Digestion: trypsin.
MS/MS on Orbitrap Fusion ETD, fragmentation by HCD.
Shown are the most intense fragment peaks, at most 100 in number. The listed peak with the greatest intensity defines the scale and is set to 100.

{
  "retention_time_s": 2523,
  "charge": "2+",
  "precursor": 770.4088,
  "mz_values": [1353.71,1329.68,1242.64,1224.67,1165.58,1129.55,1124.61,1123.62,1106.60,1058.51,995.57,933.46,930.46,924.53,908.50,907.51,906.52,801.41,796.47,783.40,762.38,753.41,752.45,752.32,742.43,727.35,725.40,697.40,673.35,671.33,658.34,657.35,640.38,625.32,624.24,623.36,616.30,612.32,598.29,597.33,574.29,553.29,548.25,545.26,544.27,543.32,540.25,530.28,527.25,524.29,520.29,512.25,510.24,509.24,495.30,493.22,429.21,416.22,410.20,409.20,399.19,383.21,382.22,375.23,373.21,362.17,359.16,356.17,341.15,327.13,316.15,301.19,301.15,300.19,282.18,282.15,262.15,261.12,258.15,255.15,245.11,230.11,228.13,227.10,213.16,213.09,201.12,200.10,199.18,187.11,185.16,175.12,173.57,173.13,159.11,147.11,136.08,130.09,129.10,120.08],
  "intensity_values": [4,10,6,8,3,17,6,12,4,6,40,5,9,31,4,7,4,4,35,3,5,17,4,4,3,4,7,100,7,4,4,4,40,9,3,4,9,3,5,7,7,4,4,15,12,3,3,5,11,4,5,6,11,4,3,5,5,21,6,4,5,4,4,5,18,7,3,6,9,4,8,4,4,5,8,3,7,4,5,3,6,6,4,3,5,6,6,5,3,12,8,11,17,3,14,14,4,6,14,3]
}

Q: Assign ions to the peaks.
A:
159.11 → a2+
173.13 → int(LS-CO)
175.12 → y1+
187.11 → b2+
200.10 → int(QA)
201.12 → int(LS)
228.13 → int(QV)
230.11 → int(TQ)
262.15 → y2+
282.18 → int(PAL)
301.15 → int(TQA)
316.15 → b3+
341.15 → int(ETQ-H2O)
359.16 → int(ETQ)
375.23 → y3+
399.19 → b4-H2O+
429.21 → int(TQAQ)
527.25 → b5-H2O+
543.32 → y5+
545.26 → b5+
598.29 → b6-H2O+
616.30 → b6+
623.36 → y6-NH3+
640.38 → y6+
697.40 → y7+
796.47 → y8+
906.52 → y9-H2O+
907.51 → y9-NH3+
924.53 → y9+
995.57 → y10+
1106.60 → y11-NH3+
1123.62 → y11+
1165.58 → b12+
1224.67 → y12+
1353.71 → y13+

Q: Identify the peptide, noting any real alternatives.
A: SVETQAQVGPPALSR
Est. probability: 99%

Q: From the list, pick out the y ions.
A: y1, y2, y3, y5, y6, y7, y8, y9, y10, y11, y12 and y13.

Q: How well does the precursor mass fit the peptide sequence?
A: Referenced to the computed m/z of 770.4099, the error is -1.4 ppm.

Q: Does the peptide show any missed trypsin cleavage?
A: Missed sites: 0.

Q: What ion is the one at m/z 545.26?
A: For m/z 545.26, the assignment is b5+: the first 5 residues (SVETQ), charge 1+.